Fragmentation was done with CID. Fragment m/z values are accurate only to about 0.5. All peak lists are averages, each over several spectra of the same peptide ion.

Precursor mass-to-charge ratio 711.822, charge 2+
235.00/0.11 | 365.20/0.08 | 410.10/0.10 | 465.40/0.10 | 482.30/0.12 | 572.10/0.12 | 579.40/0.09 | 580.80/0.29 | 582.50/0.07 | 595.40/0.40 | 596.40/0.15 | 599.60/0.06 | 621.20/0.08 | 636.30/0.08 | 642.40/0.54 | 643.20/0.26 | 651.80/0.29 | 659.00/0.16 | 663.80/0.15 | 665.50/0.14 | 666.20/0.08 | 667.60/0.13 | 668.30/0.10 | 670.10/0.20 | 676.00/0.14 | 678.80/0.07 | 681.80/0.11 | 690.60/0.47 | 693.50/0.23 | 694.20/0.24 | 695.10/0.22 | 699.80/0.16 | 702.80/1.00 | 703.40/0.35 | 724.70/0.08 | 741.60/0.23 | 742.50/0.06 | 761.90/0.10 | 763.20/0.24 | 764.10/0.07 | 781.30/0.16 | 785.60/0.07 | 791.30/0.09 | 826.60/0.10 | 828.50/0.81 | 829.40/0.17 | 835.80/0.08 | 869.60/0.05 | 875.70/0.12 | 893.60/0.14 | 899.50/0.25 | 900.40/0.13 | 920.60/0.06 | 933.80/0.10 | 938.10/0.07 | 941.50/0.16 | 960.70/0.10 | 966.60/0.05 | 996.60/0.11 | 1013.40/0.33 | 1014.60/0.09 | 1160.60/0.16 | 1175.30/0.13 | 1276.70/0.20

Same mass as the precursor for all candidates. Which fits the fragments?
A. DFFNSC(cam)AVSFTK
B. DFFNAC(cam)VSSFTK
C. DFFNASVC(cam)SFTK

Best fit: C
b and y ions with a match: 9 for A, 12 for B and 15 for C.

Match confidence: 99%
Peak assignments:
  482.30 y4
  642.40 y5
  741.60 y6
  828.50 y7
  899.50 y8
  1013.40 y9
  1160.60 y10
  580.80 y10++
  595.40 b5
  781.30 b7
  941.50 b8
  1276.70 b11
  465.40 y4-NH3
  702.80 prec-H2O++
  596.40 b5 iso1
  742.50 y6 iso1
  829.40 y7 iso1
  900.40 y8 iso1
  1014.60 y9 iso1